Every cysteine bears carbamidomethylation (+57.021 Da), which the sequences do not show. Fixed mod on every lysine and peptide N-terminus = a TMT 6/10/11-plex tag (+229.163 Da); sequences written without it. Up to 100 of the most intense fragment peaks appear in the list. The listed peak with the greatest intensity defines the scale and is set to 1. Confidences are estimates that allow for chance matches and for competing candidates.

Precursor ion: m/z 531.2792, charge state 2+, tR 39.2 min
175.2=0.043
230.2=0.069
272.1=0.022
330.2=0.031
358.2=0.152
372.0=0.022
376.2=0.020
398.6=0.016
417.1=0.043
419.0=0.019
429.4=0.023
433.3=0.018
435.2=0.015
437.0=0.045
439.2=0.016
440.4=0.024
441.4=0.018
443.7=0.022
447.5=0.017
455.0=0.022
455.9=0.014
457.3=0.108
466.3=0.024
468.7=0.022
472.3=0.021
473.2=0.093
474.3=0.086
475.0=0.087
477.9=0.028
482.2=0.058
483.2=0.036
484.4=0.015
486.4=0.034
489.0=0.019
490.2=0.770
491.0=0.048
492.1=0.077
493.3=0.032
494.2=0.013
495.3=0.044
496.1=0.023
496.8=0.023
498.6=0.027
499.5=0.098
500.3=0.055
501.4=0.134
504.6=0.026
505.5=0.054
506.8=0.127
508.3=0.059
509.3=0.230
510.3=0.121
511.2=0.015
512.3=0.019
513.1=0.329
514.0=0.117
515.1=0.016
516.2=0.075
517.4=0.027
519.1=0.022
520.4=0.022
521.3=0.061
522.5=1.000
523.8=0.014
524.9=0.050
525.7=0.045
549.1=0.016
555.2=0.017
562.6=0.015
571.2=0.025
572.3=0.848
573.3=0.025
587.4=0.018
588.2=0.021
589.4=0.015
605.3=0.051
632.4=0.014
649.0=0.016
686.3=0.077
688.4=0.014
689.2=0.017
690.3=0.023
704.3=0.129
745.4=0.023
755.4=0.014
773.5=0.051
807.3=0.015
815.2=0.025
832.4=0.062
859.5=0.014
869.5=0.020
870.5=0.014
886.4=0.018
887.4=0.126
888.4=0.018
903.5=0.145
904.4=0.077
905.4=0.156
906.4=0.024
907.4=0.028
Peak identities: 175.2 [y1+ +R]; 376.2 [y3+ +SN]; 490.2 [y4+ +N]; 605.3 [y5+ +D]; 704.3 [y6+ +V]; 358.2 [b1+ +Q]; 457.3 [b2+ +V]; 572.3 [b3+ +D]; 773.5 [b5+ +NS]; 887.4 [b6+ +N]; 473.2 [y4-NH3+]; 588.2 [y5-NH3+]; 869.5 [b6-H2O+]; 330.2 [a1+]; 745.4 [a5+]; 522.5 [prec-H2O++]; 491.0 [y4+ M+1]; 573.3 [b3+ M+1]; 888.4 [b6+ M+1]
First choice: QVDNSNR (very high, 99%)
Modifications: only the fixed ones; Chemical formula: C39[13C]4H73N14[15N]O16; Theoretical neutral mass: 1060.5464 Da; Bond coverage: 6 of 6

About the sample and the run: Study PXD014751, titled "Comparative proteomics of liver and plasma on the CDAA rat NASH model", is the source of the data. In terms of species, the sample is from Rattus norvegicus. Sample conditions: strain: Han Wistar (RjHan:WI); time: 12 weeks on diet; diet: CDAA and CSAA animals mixed in one TMT plex. Peptides were produced with trypsin as the protease. Peptides were fragmented with CID and the spectra were recorded on Orbitrap Fusion Lumos. Fragment tolerance: 0.5 m/z.